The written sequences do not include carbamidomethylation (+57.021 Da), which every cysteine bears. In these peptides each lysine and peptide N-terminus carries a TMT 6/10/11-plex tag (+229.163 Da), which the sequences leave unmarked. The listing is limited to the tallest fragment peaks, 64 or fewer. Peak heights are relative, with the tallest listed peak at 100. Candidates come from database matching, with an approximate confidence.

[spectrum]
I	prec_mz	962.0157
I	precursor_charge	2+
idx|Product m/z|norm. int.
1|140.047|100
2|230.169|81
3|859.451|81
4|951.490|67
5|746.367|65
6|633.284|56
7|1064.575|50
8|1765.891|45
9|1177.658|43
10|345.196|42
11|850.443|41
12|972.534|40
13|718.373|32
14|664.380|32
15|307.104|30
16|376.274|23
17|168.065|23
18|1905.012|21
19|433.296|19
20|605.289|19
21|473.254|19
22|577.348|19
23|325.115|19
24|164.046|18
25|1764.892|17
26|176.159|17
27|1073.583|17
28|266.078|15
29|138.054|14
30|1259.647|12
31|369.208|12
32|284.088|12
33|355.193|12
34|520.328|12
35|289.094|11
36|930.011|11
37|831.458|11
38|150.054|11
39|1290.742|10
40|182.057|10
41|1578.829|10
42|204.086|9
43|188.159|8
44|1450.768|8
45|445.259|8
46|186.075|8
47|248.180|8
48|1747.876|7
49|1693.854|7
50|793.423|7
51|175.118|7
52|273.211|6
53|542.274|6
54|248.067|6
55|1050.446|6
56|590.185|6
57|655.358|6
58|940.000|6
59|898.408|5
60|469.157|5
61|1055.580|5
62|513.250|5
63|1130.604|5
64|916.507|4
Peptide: DQCIIITGESGSGK
ID confidence: secure
Lower-ranked matches: none close
Modifications: only the fixed ones; Monoisotopic mass: 1922.0185 Da; Share of listed intensity explained: 63%; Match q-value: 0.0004; Organism: Nematostella vectensis; Neutral mass: 1922.017 Da
What each peak is: 376.274: y1 +K, 433.296: y2 +G, 520.328: y3 +S, 577.348: y4 +G, 664.380: y5 +S, 793.423: y6 +E, 850.443: y7 +G, 951.490: y8 +T, 1064.575: y9 +I, 1177.658: y10 +I, 1290.742: y11 +I, 1450.768: y12 +C, 1578.829: y13 +Q, 345.196: b1 +D, 473.254: b2 +Q, 633.284: b3 +C, 746.367: b4 +I, 859.451: b5 +I, 972.534: b6 +I, 1073.583: b7 +T, 1130.604: b8 +G, 1259.647: b9 +E, 1055.580: b7-H2O, 445.259: a2, 605.289: a3, 718.373: a4, 831.458: a5, 289.094: internal QC, 230.169: cleaved tag

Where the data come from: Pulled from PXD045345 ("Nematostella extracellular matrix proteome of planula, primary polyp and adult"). Species of origin: Nematostella vectensis. Sample conditions: material: decellularized mesoglea (extracellular matrix). Enzyme: trypsin. The experiment used Q Exactive as its mass spectrometer.